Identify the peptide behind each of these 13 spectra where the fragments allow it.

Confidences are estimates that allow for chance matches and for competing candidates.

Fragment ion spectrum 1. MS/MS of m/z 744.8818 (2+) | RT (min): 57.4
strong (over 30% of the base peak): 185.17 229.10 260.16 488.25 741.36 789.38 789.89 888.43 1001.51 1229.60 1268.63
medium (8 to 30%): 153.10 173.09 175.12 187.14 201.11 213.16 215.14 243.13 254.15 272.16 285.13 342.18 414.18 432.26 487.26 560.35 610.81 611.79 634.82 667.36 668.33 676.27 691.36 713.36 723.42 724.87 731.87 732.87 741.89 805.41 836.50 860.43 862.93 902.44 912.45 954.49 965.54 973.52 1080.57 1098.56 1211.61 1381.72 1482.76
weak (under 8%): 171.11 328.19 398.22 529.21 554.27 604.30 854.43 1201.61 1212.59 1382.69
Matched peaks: none made
Rank 1: unassigned

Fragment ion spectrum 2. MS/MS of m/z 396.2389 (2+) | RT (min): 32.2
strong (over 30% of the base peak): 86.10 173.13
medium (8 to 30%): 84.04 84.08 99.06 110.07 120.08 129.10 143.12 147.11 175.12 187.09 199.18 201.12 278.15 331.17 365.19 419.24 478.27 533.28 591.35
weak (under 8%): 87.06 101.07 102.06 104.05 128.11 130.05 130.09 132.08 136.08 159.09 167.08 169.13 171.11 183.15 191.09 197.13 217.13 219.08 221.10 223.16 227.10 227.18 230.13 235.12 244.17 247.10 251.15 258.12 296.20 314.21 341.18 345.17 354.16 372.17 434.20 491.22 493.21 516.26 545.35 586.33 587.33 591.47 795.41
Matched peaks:
84.08  imm(K-NH3)
86.10  imm(L/I)
104.05  imm(M)
129.10  y1-H2O
130.09  y1-NH3
147.11  y1
173.13  a2
191.09  int SM-CO
199.18  int LL-CO
201.12  b2
219.08  int SM
227.18  int LL
278.15  y2
296.20  b3-H2O
314.21  b3
365.19  y3
478.27  y4
591.35  y5
Rank 1: SLLLSMK
Match probability: 0.75

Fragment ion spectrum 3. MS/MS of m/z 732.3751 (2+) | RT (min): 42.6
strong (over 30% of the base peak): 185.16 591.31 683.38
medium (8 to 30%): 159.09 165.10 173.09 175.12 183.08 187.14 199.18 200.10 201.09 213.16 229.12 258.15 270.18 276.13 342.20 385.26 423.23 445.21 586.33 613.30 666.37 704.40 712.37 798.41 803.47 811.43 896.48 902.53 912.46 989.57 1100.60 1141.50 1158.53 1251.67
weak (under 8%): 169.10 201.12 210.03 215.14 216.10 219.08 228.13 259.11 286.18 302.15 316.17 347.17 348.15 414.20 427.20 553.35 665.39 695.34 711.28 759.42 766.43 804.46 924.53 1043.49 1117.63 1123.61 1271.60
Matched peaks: none made
Rank 1: no peptide assigned

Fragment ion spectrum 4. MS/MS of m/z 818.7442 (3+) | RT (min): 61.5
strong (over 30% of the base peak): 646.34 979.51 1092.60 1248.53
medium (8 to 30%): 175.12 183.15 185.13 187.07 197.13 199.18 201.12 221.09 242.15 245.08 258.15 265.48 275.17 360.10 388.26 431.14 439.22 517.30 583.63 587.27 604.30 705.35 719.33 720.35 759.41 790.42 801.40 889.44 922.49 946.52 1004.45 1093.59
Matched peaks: none made
Rank 1: unknown

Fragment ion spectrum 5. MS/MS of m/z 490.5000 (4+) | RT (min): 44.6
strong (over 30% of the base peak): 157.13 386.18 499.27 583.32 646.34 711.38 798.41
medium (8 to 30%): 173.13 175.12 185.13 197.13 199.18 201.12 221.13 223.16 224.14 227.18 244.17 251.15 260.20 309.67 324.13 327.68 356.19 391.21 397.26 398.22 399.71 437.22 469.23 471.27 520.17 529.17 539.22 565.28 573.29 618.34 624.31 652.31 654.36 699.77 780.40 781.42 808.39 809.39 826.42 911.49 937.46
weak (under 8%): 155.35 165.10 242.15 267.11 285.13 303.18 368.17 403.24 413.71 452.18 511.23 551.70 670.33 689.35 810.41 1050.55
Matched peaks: none made
Rank 1: not identified

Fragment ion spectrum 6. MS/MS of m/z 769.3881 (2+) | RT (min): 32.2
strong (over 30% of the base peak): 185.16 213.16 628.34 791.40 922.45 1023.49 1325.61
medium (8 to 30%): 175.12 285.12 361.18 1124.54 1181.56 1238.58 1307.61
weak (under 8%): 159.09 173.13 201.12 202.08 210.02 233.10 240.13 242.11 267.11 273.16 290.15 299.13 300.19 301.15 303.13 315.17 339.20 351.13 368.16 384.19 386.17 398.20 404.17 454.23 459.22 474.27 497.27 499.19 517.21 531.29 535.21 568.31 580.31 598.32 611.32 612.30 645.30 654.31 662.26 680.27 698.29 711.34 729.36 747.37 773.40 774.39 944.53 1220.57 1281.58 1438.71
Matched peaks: none made
Rank 1: unknown

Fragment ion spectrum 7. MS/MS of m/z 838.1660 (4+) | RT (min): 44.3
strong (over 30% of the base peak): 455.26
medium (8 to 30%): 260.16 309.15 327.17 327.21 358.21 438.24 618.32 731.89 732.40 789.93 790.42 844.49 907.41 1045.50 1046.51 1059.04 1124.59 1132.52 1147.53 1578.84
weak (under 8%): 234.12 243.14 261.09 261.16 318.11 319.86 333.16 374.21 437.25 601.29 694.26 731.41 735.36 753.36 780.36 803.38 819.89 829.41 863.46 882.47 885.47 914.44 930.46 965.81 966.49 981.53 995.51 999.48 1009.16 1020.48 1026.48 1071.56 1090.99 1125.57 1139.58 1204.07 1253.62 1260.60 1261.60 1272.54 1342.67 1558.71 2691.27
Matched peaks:
243.14  int LE
261.16  y2
309.15  int PPN
327.21  b3
358.21  y3
374.21  int LYP
437.25  y4-H2O
438.24  b4-H2O
455.26  y4
601.29  y5-NH3
618.32  y5
731.41  y6
732.40  y13-H2O(2+)
789.93  y14(2+)
790.42  y14(2+) iso1
844.49  y7
965.81  b24(3+)
1059.04  y18(2+)
1578.84  y14
Rank 1: NVLESYYNHLWTNHPLGGSWHLLYPPNK
Match probability: 0.90
Monoisotopic mass: 3348.6469 Da; Bonds covered: 9 of 27; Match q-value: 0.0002; Stretches of unproven order: N1-L3, E4-L10, W11-H14, P15-H21, N27-K28

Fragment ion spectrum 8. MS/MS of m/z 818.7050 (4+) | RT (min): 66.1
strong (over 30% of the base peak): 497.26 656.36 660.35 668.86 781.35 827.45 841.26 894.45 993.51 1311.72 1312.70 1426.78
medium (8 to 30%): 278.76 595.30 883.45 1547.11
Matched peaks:
497.26  b9(2+)
656.36  y12(2+)
660.35  b12-NH3(2+)
668.86  b12(2+)
781.35  b7
894.45  b8
993.51  b9
1311.72  y12
Rank 1: [Gln->pyro-Glu]-QQHYLAGLVLTELAVILDPDAEGLFGLHKK
Match probability: 0.60

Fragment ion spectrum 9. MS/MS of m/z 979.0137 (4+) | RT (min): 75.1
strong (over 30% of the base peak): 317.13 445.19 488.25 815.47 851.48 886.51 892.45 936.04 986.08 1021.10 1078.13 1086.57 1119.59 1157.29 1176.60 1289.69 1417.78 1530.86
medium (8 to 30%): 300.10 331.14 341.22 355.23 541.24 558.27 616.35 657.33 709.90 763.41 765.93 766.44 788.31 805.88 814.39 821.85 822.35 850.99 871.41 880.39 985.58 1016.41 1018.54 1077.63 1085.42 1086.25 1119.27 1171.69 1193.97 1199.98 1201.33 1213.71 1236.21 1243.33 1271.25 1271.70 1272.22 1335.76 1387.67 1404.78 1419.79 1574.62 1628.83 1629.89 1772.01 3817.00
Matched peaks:
300.10  b3-NH3
317.13  b3
331.14  int AMQ
341.22  int QIV
355.23  int AAVL
445.19  b4
488.25  y4
541.24  b5-NH3
558.27  b5
616.35  y5
657.33  b6
763.41  y6
765.93  y13(2+)
815.47  y14(2+)
821.85  b15-H2O(2+)
822.35  b15-NH3(2+)
850.99  y15(2+)
880.39  b16(2+)
886.51  y16(2+)
892.45  y7
936.04  y17(2+)
985.58  y18(2+)
1021.10  y19(2+)
1077.63  y20(2+)
1078.13  y20(2+) iso1
1086.25  y30(3+)
1086.57  y30(3+) iso1
1119.27  y31(3+)
1119.59  y9
1176.60  y10
1243.33  y34(3+)
1289.69  y11
1417.78  y12
1530.86  y13
1628.83  y30(2+)
1772.01  y16
Rank 1: NAMQIVGFMDHEAESVLAVVAAVLKLGNIEFKPESR
Match probability: 0.99
Monoisotopic mass: 3912.0278 Da; Bonds covered: 21 of 35; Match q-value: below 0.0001; Stretches of unproven order: N1-A2, G7-V16, N28-I29, P33-R36

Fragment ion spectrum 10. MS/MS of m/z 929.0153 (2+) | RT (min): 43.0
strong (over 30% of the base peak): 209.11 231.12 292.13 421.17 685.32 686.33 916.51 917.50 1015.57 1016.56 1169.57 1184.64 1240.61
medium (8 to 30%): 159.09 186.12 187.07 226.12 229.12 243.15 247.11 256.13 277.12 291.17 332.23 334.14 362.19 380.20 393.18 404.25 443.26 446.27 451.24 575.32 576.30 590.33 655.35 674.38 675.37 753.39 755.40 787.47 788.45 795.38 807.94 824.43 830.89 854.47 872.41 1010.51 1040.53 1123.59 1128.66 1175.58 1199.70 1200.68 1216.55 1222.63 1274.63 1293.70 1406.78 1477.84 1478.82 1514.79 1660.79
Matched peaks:
159.09  imm(W)
226.12  b2-NH3
243.15  b2
291.17  y3
362.19  b3-H2O
380.20  b3
404.25  y4
451.24  b4
590.33  y5
753.39  y6
807.94  y14(2+)
824.43  y7
1010.51  y8
1015.57  b9-H2O
1016.56  b9-NH3
1123.59  y9
1293.70  y11
1406.78  y12
1477.84  y13
Rank 1: NKHAIAVIWAYWLGSK
Match probability: 0.99
Monoisotopic mass: 1856.0097 Da; Bonds covered: 11 of 15; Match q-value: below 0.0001; Stretches of unproven order: N1-K2, A6-V7, G14-K16

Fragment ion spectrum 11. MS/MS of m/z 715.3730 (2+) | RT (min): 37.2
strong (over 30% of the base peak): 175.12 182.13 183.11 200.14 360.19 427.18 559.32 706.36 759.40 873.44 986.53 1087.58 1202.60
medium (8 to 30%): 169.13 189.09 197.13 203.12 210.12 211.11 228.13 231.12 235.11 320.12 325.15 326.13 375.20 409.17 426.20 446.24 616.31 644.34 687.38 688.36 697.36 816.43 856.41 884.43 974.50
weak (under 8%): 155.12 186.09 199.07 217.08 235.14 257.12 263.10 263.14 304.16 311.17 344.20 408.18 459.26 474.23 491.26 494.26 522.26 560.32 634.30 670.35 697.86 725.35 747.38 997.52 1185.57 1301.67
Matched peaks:
235.11  a2
263.10  b2
320.12  b3
634.30  y5
706.36  p-H2O(2+)
747.38  y6
884.43  y7
997.52  y8
Rank 1: DFGLLHLEQTEK
Match probability: 0.90
Monoisotopic mass: 1428.7249 Da; Bonds covered: 6 of 11; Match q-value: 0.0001; Stretches of unproven order: D1-F2, E8-K12

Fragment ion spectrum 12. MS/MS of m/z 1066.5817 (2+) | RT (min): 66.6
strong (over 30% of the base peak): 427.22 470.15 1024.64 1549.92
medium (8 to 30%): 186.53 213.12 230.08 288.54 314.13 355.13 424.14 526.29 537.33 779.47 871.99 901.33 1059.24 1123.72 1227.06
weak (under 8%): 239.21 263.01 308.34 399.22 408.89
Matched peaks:
230.08  int ND
314.13  int PTD
355.13  b3
427.22  int DIPT
470.15  b4
526.29  int PTDLV
1024.64  y9
1123.72  y10
1549.92  y14
Rank 1: [Gln->pyro-Glu]-QENDIPTDLVPVNLLLEVK
Match probability: 0.90
Monoisotopic mass: 2131.1413 Da; Bonds covered: 5 of 18; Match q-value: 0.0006; Stretches of unproven order: Q1-N3, P6-L9, P11-K19

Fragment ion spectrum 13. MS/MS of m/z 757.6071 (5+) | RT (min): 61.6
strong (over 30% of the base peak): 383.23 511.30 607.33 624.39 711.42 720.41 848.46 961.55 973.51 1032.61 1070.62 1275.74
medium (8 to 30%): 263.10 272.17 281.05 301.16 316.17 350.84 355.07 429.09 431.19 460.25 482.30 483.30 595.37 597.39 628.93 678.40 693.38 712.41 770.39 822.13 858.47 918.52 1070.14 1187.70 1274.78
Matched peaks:
263.10  int FD
272.17  y2
301.16  b3
316.17  int PAF
460.25  y4
483.30  a5
511.30  b5
607.33  y5
624.39  b6
711.42  b7
720.41  y6
848.46  y7
858.47  b8
961.55  y8
973.51  b9
1070.14  y18(2+)
1187.70  y10
Rank 1: GSRPLLSFDPAFDELPHYALLKELLIQIFSTPR
Match probability: 0.90
Monoisotopic mass: 3783.0400 Da; Bonds covered: 14 of 32; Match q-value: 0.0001; Stretches of unproven order: G1-R3, P4-L5, P10-L15, P16-E23, S30-T31, P32-R33

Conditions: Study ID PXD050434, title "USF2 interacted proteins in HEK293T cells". Source organism: Homo sapiens. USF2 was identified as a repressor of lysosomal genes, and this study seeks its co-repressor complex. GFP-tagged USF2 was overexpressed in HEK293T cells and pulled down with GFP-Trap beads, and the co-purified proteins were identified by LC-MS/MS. Sample conditions: strain: HEK293T; material: cells; genotype: overexpression of GFP-USF2; treatment: GFP-Trap pull-down (bait GFP-USF2); extract: GFP-Trap eluate. Peptides were produced with trypsin as the protease. Instrument: Orbitrap Exploris 240 (fragmentation by HCD).